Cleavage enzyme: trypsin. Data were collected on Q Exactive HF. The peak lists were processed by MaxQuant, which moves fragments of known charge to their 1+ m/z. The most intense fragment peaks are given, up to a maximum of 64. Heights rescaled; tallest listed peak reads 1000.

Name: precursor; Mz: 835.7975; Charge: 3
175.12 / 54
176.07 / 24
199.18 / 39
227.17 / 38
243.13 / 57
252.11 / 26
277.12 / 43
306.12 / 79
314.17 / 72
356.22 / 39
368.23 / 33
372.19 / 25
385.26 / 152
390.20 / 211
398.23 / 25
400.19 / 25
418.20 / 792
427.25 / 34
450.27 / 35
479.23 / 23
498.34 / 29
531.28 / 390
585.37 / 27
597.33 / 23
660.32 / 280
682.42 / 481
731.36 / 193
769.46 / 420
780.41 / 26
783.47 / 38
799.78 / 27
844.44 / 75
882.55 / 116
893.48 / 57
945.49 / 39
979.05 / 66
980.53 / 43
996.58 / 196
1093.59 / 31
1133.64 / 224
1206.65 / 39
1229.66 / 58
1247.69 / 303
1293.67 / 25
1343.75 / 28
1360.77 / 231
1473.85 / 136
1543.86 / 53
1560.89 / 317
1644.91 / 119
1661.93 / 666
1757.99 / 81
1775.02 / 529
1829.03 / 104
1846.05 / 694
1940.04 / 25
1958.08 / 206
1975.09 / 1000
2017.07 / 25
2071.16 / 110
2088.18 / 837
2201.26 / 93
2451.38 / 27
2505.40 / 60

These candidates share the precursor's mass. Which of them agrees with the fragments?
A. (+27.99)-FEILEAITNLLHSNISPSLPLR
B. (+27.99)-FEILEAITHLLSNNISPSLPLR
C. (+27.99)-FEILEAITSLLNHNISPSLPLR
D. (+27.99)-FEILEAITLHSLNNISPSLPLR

Choice C ((+27.99)-FEILEAITSLLNHNISPSLPLR). b and y ion matches: 22 for A, 22 for B, 26 for C and 22 for D.

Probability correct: 0.85
Peaks accounted for: 175.12 -> y1, 385.26 -> y3, 498.34 -> y4, 585.37 -> y5, 682.42 -> y6, 769.46 -> y7, 882.55 -> y8, 996.58 -> y9, 1133.64 -> y10, 1247.69 -> y11, 1360.77 -> y12, 1473.85 -> y13, 1560.89 -> y14, 1661.93 -> y15, 1775.02 -> y16, 1846.05 -> y17, 1975.09 -> y18, 2088.18 -> y19, 2201.26 -> y20, 176.07 -> b1, 418.20 -> b3, 531.28 -> b4, 660.32 -> b5, 731.36 -> b6, 844.44 -> b7, 945.49 -> b8, 368.23 -> y3-NH3, 1343.75 -> y12-NH3, 1543.86 -> y14-NH3, 1644.91 -> y15-NH3, 1757.99 -> y16-NH3, 1829.03 -> y17-NH3, 1958.08 -> y18-NH3, 979.05 -> y18-H2O++, 2071.16 -> y19-NH3, 400.19 -> b3-H2O, 277.12 -> a2, 390.20 -> a3, 199.18 -> internal-IL-CO, 227.17 -> internal-IL, 243.13 -> internal-EI, 252.11 -> internal-NH, 314.17 -> internal-LEA, 356.22 -> internal-EIL, 427.25 -> internal-ILEA, 479.23 -> internal-LNHN